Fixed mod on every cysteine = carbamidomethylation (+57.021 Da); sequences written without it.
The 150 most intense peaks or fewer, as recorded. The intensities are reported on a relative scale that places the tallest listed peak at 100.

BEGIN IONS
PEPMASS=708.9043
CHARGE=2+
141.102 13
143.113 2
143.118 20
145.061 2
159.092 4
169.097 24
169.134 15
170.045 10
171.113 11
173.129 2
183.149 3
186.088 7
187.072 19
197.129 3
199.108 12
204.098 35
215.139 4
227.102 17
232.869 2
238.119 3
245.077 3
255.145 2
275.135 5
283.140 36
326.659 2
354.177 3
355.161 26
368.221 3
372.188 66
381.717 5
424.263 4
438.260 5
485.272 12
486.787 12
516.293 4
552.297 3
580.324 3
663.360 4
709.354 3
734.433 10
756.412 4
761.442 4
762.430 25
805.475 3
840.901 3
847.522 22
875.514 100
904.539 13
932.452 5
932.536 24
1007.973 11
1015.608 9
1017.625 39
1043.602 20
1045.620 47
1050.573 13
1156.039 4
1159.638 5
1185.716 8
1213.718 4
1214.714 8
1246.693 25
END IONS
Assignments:
- y2 +NA, 204.098
- y3 +A, 275.135
- y4 +P, 372.188
- y5 +L, 485.272
- y9, 1050.573
- y11 +PV, 1246.693
- b2 +GI, 171.113
- b8, 932.536
- b9 +L, 1045.620
- b11 +PA, 1213.718
- y2-H2O, 186.088
- y2-NH3, 187.072
- y4-H2O, 354.177
- y4-NH3, 355.161
- a2, 143.118
- a8, 904.539
- a9, 1017.625
- a11, 1185.716
- int(PAN), 283.140
- int(PVYR), 516.293
- int(PVYRF), 663.360
- int(PVYRFV), 762.430
Match: GIPVYRFVLPANA
Probability: 99%
Modified residues: none | Formula: C68H105N17O16 | Precursor mass error: +1.1 ppm | Matched intensity: 54% | Species: Mus musculus | Neutral mass: 1415.794 Da | Order not shown by the fragments: G1-I2, P3-V4, Y5-V8, N12-A13

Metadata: MHC-II (I-Ab) complexes were immunoprecipitated with Y-3P antibody, acid-eluted and cleaned by SCX and C18 solid-phase extraction. Bacterial pellets were lysed in SDC and digested with Lys-C/trypsin. Nano-LC C18 reversed phase with positive-mode HCD DDA on a Q Exactive. The peptides went into the measurement without being digested by a protease. MS used: Q Exactive.